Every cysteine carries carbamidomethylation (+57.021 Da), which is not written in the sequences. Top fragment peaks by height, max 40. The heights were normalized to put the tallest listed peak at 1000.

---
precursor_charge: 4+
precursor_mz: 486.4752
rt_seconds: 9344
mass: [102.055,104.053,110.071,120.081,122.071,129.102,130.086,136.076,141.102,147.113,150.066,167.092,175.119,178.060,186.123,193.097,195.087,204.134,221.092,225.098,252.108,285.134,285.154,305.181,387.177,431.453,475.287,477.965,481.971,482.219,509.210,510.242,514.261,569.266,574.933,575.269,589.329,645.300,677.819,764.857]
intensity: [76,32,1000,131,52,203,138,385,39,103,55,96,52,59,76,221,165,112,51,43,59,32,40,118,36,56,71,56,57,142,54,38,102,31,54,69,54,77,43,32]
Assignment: GYGHGGSESHTFHNGLTGK
ID confidence: very likely
PTMs: none
Molecular formula: C83H119N27O28
Precursor error: -0.0 ppm
Explained intensity: 85%
Bonds covered: 8 of 18
From protein: Cysteine-rich protein 1 (Bma-exc-9, A0A0J9Y7X0)
Protein's organism: Brugia malayi
Neutral mass: 1941.872 Da
Annotated peaks:
m/z 102.06: E immonium
m/z 110.07: H immonium
m/z 120.08: F immonium
m/z 129.10: y1-18
m/z 130.09: y1-17
m/z 136.08: Y immonium
m/z 147.11: y1
m/z 167.09: internal GH-28
m/z 186.12: y2-18
m/z 193.10: a2
m/z 195.09: internal GH
m/z 204.13: y2
m/z 221.09: b2
m/z 225.10: internal SH
m/z 252.11: internal HN
m/z 285.13: internal FH
m/z 285.15: internal NGL
m/z 305.18: y3
m/z 431.45: y17^4+
m/z 475.29: y5
m/z 481.97: parent-18^4+
m/z 482.22: parent-17^4+
m/z 509.21: b15^3+
m/z 510.24: y15^3+
m/z 574.93: y17^3+
m/z 575.27: y17^3+ isotope
m/z 589.33: y6
m/z 764.86: y15^2+

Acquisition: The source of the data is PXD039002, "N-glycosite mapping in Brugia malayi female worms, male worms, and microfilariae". This sample is of Brugia malayi origin. Sample details: material: whole worms; time: adult male; treatment: PNGase F deglycosylation in 18O water; extract: total tryptic peptides (no enrichment). The protein sample was treated with trypsin for digestion. Instrument: Q Exactive.